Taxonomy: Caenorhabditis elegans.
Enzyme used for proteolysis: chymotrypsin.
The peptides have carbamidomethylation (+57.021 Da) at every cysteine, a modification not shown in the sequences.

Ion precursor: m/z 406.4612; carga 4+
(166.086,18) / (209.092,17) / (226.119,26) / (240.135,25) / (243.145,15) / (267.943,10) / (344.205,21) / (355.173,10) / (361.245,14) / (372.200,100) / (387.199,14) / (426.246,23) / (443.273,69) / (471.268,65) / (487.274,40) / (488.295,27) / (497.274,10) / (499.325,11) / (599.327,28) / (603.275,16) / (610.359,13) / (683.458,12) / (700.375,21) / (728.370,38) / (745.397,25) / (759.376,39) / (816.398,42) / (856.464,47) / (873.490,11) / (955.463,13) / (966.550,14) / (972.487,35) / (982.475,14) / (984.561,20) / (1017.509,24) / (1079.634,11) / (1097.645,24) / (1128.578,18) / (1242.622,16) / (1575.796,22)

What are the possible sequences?
RTESERGPSKNKSF (confidence 99%)

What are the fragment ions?
166.086 y1, 387.199 b3, 603.275 b5, 759.376 b6, 816.398 b7, 1128.578 b10, 1242.622 b11, 982.475 b9-H2O

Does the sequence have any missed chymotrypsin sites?
It has none.

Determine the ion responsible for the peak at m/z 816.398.
m/z: 816.398 | Ion: b7 | Description: the first 7 residues (RTESERG), charge 1+

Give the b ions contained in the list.
b3, b5, b6, b7, b10 and b11.

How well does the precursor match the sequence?
Computed m/z 406.4616, giving -0.9 ppm error.